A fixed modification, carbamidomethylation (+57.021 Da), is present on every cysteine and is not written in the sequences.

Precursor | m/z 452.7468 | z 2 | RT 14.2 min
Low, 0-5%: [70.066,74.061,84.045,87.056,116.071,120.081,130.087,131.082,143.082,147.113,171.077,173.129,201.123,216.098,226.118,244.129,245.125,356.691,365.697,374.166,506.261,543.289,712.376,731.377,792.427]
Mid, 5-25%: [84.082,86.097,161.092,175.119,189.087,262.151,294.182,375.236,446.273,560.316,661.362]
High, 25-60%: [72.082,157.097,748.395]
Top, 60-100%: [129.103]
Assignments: 175.119 -> y1, 262.151 -> y2, 375.236 -> y3, 446.273 -> y4, 560.316 -> y5, 661.362 -> y6, 748.395 -> y7, 157.097 -> b2, 244.129 -> b3, 245.125 -> y2-NH3, 543.289 -> y5-NH3, 365.697 -> y7-H2O 2+, 226.118 -> b3-H2O, 129.103 -> a2, 161.092 -> internal ST-CO, 171.077 -> internal ST-H2O, 173.129 -> internal LS-CO, 189.087 -> internal ST, 201.123 -> internal LS, 216.098 -> internal TN, 374.166 -> internal STNA, 72.082 -> immonium V, 74.061 -> immonium T, 86.097 -> immonium L/I, 87.056 -> immonium N
Top hit: GVSTNALSR, 0.99
Mods: none
Elemental formula: C36H65N13O14
Theoretical neutral mass: 903.4774 Da
Precursor error: +1.8 ppm
Matched intensity: 86%
Cleavages seen: 7 of 8
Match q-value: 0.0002
Precursor neutral mass: 903.479 Da

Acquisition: The proteins had been digested by trypsin. Ion dissociation was performed by HCD.